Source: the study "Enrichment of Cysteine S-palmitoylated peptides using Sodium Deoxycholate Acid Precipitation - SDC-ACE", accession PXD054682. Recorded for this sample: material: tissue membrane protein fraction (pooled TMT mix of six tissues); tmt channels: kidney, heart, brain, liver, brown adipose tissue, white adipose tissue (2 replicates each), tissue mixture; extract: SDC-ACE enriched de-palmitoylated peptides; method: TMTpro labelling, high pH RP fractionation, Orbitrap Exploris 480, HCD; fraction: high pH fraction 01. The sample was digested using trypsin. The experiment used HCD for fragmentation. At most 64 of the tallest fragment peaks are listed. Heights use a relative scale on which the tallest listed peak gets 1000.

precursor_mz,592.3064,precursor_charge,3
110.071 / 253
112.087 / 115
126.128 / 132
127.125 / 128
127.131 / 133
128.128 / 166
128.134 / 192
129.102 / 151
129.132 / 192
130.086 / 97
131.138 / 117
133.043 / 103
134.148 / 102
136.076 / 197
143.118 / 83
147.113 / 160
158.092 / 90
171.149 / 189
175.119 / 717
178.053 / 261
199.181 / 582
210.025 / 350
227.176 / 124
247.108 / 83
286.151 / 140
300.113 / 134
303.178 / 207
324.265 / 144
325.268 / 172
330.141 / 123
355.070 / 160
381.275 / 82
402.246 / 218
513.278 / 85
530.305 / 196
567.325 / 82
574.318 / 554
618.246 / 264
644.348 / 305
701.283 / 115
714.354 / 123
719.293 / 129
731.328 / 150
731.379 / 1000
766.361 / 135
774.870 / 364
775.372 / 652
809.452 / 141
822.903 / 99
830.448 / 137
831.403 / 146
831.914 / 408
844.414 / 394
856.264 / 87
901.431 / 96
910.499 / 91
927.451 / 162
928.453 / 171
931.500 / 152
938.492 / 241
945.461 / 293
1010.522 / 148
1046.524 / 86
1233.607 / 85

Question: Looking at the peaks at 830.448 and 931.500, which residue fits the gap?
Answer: Gap of 101.052 observed, consistent with residue mass 101.048 for threonine (T).

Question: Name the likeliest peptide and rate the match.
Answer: {"IIC[Carbamidomethyl]RWDTVSNQVQR": 0.99}

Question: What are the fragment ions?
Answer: {"imm. R-NH3": 112.087, "imm. C(cam)": 133.043, "y1-NH3": 158.092, "y1": 175.119, "a2": 199.181, "b2": 227.176, "y2-NH3": 286.151, "y2": 303.178, "internal-SNQ": 330.141, "y3": 402.246, "y4-NH3": 513.278, "y4": 530.305, "internal-C[Carbamidomethyl]RWD": 618.246, "y5": 644.348, "y6-NH3": 714.354, "y6": 731.379, "y12-NH3 2+": 766.361, "y12 2+": 774.870, "y12 2+ iso1": 775.372, "y13-NH3 2+": 822.903, "y7": 830.448, "b6": 844.414, "b7-H2O": 927.451, "b7-H2O iso1": 928.453, "y8": 931.500, "b7": 945.461, "y9": 1046.524}

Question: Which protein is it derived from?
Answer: Regucalcin (Rgn, Q64374, Mus musculus), residues 38 to 51.

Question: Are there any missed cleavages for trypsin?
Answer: 1, after R4.

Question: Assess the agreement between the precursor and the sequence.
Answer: The calculated value is m/z 592.3054, and the resulting error is +1.7 ppm.

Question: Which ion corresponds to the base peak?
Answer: Ion y6 is the peak at m/z 731.379: the last 6 residues (SNQVQR), charge 1+.